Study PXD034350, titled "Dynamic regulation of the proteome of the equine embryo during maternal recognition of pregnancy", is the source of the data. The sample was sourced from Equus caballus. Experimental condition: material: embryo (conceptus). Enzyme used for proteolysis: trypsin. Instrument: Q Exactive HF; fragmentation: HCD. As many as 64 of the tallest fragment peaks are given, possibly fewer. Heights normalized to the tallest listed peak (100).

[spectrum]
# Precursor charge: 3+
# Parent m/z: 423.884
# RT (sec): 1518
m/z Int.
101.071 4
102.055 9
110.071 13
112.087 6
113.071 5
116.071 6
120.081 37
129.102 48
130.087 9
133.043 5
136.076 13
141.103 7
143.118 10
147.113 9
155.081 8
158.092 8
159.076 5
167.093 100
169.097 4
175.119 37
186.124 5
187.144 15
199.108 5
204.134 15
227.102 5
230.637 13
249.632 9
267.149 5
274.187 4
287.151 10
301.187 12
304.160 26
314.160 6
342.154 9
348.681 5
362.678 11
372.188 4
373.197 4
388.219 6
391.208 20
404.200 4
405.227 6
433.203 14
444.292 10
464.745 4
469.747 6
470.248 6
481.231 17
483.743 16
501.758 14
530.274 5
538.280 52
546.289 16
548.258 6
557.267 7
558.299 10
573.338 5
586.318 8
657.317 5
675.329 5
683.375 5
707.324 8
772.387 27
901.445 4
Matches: {"[Carbamidomethyl]-HFRPELEER": 0.75, "H[Carbamidomethyl]FRPELEER": 0.15}
Taxon: Equus caballus
Fragment annotation (best match):
175.119 → y1
304.160 → y2
433.203 → y3
546.289 → y4
675.329 → y5
772.387 → y6
464.745 → y7 2+
538.280 → y8 2+
342.154 → b2
249.632 → b3 2+
362.678 → b5 2+
483.743 → b7 2+
548.258 → b8 2+
158.092 → y1-NH3
657.317 → y5-H2O
481.231 → b3-NH3
707.324 → b5-NH3
167.093 → a1
314.160 → a2
199.108 → internal PE-CO
227.102 → internal PE
530.274 → internal FRPE
102.055 → E immonium
110.071 → H immonium
112.087 → R-NH3 immonium
120.081 → F immonium